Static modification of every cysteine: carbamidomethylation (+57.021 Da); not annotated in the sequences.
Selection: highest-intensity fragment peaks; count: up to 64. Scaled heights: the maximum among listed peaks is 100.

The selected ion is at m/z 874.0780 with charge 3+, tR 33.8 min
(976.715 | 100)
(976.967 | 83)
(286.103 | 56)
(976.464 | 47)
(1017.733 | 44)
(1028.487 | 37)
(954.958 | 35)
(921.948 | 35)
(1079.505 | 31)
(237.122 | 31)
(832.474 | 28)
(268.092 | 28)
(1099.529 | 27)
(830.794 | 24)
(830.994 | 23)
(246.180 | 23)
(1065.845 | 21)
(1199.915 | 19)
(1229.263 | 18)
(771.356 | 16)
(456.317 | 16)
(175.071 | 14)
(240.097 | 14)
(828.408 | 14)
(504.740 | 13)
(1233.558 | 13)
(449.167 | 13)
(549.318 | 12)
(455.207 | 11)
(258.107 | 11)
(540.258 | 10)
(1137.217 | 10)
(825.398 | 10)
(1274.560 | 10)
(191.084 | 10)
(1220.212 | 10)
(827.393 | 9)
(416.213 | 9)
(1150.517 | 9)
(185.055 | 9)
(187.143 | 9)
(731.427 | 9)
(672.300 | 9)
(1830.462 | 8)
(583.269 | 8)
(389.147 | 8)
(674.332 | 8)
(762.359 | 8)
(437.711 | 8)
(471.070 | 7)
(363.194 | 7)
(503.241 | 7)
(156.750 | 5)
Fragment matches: y4 (416.213), y5 (503.241), y8 (828.408), y12 (1274.560), y15++ (771.356), b9++ (455.207), b10++ (504.740), b11 (1079.505), b11++ (540.258), y20-NH3++ (976.464), y25-NH3++ (1233.558), b8-H2O (762.359), y20-NH3++ isotope (976.967)
Shortlist:
1) HAKGEEGAEVAPGLAEDMPEVSPDGK: 0.90
Mods: none
Formula: C110H174N30O42S
Mass error: -0.0 ppm
Share of listed intensity explained: 26%
Bond coverage: 7 of 25
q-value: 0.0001
From protein: Extracellular solute-binding protein, family protein 5, putative (MSMEG_0643, A0QQ65)
Protein positions: 80-105
Protein's organism: Mycolicibacterium smegmatis
Neutral mass: 2619.212 Da
Order not fixed by the main ion series: H1-E9, P12-L14, A15-M18, P19-V21, P23-K26

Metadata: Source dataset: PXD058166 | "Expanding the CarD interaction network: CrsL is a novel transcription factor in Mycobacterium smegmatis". In terms of species, the sample is from Mycolicibacterium smegmatis. Sample conditions: material: cells; genotype: ApeB-FLAG; treatment: anhydrotetracycline induction; dose: 10 ng/mL anhydrotetracycline; time: stationary phase (24 h); medium: Middlebrook 7H9 with 0.2% glycerol and 0.05% Tween 80; extract: anti-FLAG immunoprecipitation eluate. The protease here was trypsin. Instrument = Orbitrap Fusion Lumos; fragmentation = HCD.